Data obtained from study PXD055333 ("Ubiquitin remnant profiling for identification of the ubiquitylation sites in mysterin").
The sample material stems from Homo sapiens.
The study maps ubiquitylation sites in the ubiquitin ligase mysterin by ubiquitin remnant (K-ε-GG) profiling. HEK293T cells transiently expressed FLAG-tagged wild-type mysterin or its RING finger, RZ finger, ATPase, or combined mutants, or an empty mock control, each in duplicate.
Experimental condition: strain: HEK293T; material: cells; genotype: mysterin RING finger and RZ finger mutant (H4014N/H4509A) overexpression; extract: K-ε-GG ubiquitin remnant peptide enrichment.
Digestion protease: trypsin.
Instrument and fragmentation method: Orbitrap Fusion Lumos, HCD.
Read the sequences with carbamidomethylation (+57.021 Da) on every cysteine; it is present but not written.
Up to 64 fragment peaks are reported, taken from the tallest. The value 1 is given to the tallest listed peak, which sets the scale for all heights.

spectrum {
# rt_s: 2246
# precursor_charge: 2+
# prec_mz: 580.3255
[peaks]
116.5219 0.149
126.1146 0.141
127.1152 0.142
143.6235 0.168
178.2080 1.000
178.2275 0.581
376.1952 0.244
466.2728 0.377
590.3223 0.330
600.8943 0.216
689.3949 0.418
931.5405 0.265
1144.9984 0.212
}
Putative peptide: VEK(gg)VTISNR, 99%
Calculated monoisotopic mass: 1158.6357 Da | Error: +0.7 ppm | Cleavages seen: 4 of 8 | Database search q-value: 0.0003 | Neutral mass: 1158.636 Da | Stretches of unproven order: V1-E2, T5-I6, S7-R9
Peak identities:
y3 376.1952
y7++ 466.2728
y5 590.3223
y6 689.3949
y7 931.5405